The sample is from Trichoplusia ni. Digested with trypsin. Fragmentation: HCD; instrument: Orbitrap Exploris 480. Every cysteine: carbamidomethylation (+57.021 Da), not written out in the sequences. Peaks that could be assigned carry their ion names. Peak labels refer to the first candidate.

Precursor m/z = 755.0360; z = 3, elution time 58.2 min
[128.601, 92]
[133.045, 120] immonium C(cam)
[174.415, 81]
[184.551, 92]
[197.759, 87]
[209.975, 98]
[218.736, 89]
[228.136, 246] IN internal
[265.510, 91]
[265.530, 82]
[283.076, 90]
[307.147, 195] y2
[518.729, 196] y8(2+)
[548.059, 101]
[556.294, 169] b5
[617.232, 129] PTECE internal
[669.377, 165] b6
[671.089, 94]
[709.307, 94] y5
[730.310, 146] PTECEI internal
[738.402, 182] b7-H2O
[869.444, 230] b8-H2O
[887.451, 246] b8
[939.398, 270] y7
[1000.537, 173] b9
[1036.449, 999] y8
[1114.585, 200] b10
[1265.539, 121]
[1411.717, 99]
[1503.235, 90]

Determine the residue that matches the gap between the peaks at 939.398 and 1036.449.
The spacing of 97.051 matches proline (P), whose residue mass is 97.053.

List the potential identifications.
* GHTFILSMINIPTECEICK 99%

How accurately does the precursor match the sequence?
+0.7 ppm, based on a calculated m/z of 755.0355.